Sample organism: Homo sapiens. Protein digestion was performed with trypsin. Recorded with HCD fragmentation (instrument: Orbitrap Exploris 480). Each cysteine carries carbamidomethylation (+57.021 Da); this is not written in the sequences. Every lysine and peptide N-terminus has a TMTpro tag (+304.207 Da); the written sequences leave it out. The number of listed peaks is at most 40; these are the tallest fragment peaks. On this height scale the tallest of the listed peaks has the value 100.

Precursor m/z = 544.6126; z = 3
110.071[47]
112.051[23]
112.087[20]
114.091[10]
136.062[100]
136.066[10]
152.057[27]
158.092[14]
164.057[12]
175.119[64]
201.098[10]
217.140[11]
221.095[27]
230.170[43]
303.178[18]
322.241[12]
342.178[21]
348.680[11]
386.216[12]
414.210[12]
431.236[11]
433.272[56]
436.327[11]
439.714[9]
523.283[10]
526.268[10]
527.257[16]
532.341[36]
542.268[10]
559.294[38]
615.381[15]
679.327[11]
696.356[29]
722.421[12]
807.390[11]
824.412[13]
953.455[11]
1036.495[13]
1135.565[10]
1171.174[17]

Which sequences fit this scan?
QVM[+15.9949]EQHQQQR [99%]

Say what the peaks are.
110.071 -> imm H, 112.087 -> imm R-NH3, 158.092 -> y1-NH3, 175.119 -> y1, 303.178 -> y2, 348.680 -> y5++, 414.210 -> y3-NH3, 431.236 -> y3, 433.272 -> b1, 523.283 -> p-CH4SO+++, 532.341 -> b2, 542.268 -> y4-NH3, 559.294 -> y4, 615.381 -> b3-CH4SO, 679.327 -> y5-NH3, 696.356 -> y5, 807.390 -> y6-NH3, 824.412 -> y6, 953.455 -> y7, 1036.495 -> y8-CH4SO, 1135.565 -> y9-CH4SO